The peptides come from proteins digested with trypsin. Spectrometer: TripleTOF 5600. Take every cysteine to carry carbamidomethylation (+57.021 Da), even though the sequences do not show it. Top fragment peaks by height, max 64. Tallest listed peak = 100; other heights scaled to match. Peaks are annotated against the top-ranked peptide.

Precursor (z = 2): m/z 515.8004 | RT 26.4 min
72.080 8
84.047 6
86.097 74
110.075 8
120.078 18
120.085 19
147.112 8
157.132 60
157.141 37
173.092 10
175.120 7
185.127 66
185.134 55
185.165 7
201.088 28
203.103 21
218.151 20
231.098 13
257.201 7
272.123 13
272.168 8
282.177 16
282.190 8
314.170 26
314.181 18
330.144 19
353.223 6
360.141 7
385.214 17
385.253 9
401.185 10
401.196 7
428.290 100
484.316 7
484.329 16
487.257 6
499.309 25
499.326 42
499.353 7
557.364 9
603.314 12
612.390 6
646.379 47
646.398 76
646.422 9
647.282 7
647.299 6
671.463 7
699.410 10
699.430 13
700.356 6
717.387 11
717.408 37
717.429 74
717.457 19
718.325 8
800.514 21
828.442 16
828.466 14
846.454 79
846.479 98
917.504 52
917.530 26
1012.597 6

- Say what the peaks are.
  y1 +K = 147.112 | y2 +A = 218.151 | y4 +PL = 428.290 | y5 +A = 499.326 | y6 +F = 646.398 | y7 +A = 717.429 | y8 +E = 846.479 | y9 +A = 917.504 | b2 +LA = 185.127 | b3 +E = 314.170 | b4 +A = 385.214 | b6 +FA = 603.314 | b7 +P = 700.356 | y8-H2O = 828.466 | a2 = 157.132 | internal AE-CO = 173.092 | internal AE = 201.088 | internal AEA = 272.123 | imm(L/I) = 86.097 | imm(F) = 120.078

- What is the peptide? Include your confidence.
  LAEAFAPLAK - 99%

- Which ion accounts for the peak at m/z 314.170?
  m/z 314.170 = b3; the first 3 residues (LAE), charge 1+.